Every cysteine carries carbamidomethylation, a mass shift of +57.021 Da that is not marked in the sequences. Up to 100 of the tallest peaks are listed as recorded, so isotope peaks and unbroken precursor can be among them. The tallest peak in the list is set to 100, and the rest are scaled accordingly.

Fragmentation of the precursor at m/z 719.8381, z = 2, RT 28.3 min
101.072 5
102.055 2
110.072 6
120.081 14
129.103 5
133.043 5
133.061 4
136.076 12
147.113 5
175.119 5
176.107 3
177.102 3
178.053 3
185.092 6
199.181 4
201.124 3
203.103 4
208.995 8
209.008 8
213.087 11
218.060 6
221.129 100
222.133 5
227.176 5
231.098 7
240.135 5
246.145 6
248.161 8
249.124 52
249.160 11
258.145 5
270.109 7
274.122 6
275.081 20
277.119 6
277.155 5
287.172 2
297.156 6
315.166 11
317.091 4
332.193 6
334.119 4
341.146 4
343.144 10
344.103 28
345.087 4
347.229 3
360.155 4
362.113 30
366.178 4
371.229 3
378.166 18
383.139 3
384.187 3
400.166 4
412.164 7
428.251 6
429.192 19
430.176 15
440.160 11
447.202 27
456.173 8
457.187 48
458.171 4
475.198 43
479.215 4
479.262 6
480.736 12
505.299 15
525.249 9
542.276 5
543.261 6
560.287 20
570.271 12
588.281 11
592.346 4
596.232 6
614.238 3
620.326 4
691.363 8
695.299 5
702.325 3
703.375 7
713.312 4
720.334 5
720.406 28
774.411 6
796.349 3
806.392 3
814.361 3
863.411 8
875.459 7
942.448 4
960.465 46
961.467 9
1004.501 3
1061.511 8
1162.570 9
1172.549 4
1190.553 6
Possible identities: {"TFETPGDADGTVTK": "99%"}
Cleavages seen: 11 of 13
Neutral mass: 1437.662 Da
Peak assignments: [(147.113, "y1"), (248.161, "y2"), (347.229, "y3"), (505.299, "y5"), (620.326, "y6"), (691.363, "y7"), (806.392, "y8"), (863.411, "y9"), (960.465, "y10"), (480.736, "y10++"), (1061.511, "y11"), (1190.553, "y12"), (249.124, "b2"), (378.166, "b3"), (479.215, "b4"), (129.103, "y1-H2O"), (942.448, "y10-H2O"), (1172.549, "y12-H2O"), (360.155, "b3-H2O"), (221.129, "a2"), (240.135, "GTV-H2O internal"), (258.145, "GTV internal"), (270.109, "PGD internal"), (341.146, "PGDA internal"), (456.173, "PGDAD internal"), (102.055, "immonium E"), (120.081, "immonium F"), (222.133, "a2 M+1"), (961.467, "y10 M+1")]

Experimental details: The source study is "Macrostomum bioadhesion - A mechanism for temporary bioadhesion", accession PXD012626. Taxon: Macrostomum lignano. enzyme=trypsin. How were the spectra acquired? On Q Exactive, using HCD.